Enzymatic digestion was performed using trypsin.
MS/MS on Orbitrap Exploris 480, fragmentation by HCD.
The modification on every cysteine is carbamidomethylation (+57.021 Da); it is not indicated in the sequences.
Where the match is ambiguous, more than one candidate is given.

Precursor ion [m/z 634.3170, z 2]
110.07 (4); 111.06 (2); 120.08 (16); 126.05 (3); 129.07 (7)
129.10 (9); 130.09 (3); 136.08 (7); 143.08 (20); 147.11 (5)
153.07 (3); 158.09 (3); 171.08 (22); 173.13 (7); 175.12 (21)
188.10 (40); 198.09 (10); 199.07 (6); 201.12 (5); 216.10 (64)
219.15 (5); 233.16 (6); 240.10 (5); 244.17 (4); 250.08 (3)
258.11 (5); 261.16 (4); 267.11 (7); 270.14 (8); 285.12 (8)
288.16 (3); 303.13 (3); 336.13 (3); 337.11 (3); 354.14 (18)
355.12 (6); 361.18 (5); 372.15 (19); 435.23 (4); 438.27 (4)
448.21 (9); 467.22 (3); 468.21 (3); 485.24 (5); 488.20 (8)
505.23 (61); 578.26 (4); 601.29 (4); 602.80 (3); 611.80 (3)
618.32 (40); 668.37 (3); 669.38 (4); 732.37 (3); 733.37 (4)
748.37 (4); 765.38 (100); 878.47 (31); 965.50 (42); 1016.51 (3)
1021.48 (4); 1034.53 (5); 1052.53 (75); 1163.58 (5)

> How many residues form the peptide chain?
Number of residues: 12.

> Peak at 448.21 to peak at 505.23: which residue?
A difference of 57.02 is observed; it matches glycine (G), residue mass 57.02.

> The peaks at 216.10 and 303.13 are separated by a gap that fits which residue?
The residue matching the gap of 87.03 is serine (S), residue mass 87.03.

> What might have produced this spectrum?
NTSSIFIGSGER (confidence 0.99)

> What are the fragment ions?
* 120.08 = Imm-F
* 158.09 = y(1)-NH3
* 173.13 = SI-CO internal
* 175.12 = y(1)
* 188.10 = a(2)
* 198.09 = b(2)-H2O
* 199.07 = b(2)-NH3
* 201.12 = SI internal
* 216.10 = b(2)
* 233.16 = IF-CO internal
* 261.16 = IF internal
* 270.14 = SSI-H2O internal
* 285.12 = b(3)-H2O
* 288.16 = SSI internal
* 303.13 = b(3)
* 361.18 = y(3)
* 372.15 = b(4)-H2O
* 448.21 = y(4)
* 485.24 = b(5)-H2O
* 488.20 = y(5)-NH3
* 505.23 = y(5)
* 601.29 = y(6)-NH3
* 618.32 = y(6)
* 765.38 = y(7)
* 878.47 = y(8)
* 965.50 = y(9)
* 1034.53 = y(10)-H2O
* 1052.53 = y(10)

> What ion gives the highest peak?
The annotation at m/z 765.38 is y(7), which stands for the last 7 residues (FIGSGER), charge 1+.

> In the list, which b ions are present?
b2 and b3.

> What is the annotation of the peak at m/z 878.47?
At m/z 878.47 the ion is y(8), which denotes the last 8 residues (IFIGSGER), charge 1+.